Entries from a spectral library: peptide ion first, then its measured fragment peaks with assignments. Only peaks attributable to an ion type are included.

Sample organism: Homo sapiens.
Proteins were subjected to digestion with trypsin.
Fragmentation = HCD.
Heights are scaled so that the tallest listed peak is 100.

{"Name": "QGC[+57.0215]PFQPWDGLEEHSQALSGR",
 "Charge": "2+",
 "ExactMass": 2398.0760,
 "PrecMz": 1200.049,
 "mz": [175.119,217.134,232.141,245.129,319.172,328.108,329.091,346.118,373.187,426.144,432.257,503.294,573.213,590.239,631.352,700.282,701.272,718.383,841.398,855.443,984.487,1027.494,1098.450,1113.531,1191.542,1283.636,1398.660,1584.746,1663.782,1664.772,1681.793,1792.833],
 "h": [7,31,8,14,17,7,23,30,51,7,10,12,16,13,8,11,10,15,11,21,16,8,7,14,25,58,15,7,7,8,100,7],
 "ion": ["y1","int. PF-CO","y2","int. PF","y3","b3-H2O","b3-NH3","b3","int. PFQ","b4-NH3","y4","y5","b5-NH3","b5","y6","b6-H2O","b6-NH3","y7","y15(2+)","y8","y9","y18(2+)","b9-H2O","y10","prec-NH3(2+)","y12","y13","y14","y15-H2O","y15-NH3","y15","y16-NH3"]}
Confidence: 99%

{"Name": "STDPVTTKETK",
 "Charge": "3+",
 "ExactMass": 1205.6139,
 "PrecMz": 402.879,
 "mz": [116.071,129.103,130.087,147.113,161.092,169.134,171.077,185.092,189.087,197.129,213.087,248.162,286.104,359.191,443.256,452.261,509.774,606.345,707.394,806.458],
 "h": [91,88,16,27,62,54,40,20,44,18,10,33,17,9,23,100,33,21,76,26],
 "ion": ["y2-NH3(2+)","y1-H2O","y1-NH3","y1","a2","int. PV-CO","b2-H2O","int. DP-CO","b2","int. PV","int. DP","y2","b3-H2O","y3-H2O","y8-H2O(2+)","y8(2+)","y9(2+)","y5","y6","y7"]}
Confidence: 99%

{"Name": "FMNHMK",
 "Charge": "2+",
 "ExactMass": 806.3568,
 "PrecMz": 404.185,
 "mz": [110.071,120.081,129.102,130.086,147.113,251.121,252.109,269.106,278.152,383.147,415.211,512.228,514.187,529.256,643.269,660.294],
 "h": [6,100,34,6,7,33,20,4,13,22,14,14,5,41,4,41],
 "ion": ["Imm-H","Imm-F","y1-H2O","y1-NH3","y1","a2","int. NH","int. HM","y2","int. MNH","y3","y4-NH3","int. MNHM","y4","y5-NH3","y5"]}
Confidence: 99%